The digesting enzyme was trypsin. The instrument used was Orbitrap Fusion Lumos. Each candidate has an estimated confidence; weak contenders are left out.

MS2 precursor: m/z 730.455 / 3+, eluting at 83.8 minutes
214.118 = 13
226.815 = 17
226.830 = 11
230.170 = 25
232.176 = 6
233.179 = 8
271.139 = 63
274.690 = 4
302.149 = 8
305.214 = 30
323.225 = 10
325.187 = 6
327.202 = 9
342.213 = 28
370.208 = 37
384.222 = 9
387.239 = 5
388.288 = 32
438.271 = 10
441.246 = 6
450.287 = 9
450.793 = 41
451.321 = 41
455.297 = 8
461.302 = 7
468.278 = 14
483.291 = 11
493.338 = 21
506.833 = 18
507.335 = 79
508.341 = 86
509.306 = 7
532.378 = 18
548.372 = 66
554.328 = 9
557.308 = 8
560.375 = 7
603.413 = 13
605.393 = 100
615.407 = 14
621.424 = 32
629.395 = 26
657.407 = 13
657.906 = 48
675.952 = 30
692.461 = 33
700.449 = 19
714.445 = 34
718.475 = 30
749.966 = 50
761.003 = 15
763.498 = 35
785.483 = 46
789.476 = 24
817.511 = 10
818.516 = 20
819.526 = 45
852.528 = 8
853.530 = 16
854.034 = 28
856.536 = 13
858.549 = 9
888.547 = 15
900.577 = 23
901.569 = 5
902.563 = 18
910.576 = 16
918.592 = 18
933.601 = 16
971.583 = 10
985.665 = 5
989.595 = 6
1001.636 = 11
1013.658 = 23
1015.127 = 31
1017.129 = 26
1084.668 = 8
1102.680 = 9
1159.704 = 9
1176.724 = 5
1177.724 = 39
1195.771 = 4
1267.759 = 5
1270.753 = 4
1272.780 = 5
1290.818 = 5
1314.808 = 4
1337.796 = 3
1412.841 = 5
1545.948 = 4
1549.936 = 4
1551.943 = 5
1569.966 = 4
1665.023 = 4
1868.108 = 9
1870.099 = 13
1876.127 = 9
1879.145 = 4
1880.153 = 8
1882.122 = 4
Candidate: GVNVLADAVK(+304.21)VTLGPK(+304.21)
How sure: 99%
Other possibilities: none in contention
Modified residues: a TMTpro tag on K10 and a TMTpro tag on K16 | Chemical formula: C87[13C]14H175N21[15N]4O27 | Theoretical neutral mass: 2188.3440 Da | Cleavages seen: 13 of 15 | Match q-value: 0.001 | Measured neutral mass: 2188.343 Da
Identified fragments: y1 451.321 | y2 548.372 | y2^2+ 274.690 | y3 605.393 | y4 718.475 | y5 819.526 | y6 918.592 | y7^2+ 675.952 | y9^2+ 761.003 | y10^2+ 818.516 | y11^2+ 854.034 | y12^2+ 910.576 | y14^2+ 1017.129 | b3 271.139 | b4 370.208 | b5 483.291 | b6 554.328 | y6-H2O 900.577 | y6-NH3 901.569 | y6-H2O^2+ 450.793 | a4 342.213 | a5 455.297 | internal NVL 327.202 | internal AVK(+304.21) 603.413 | tag ion 305.214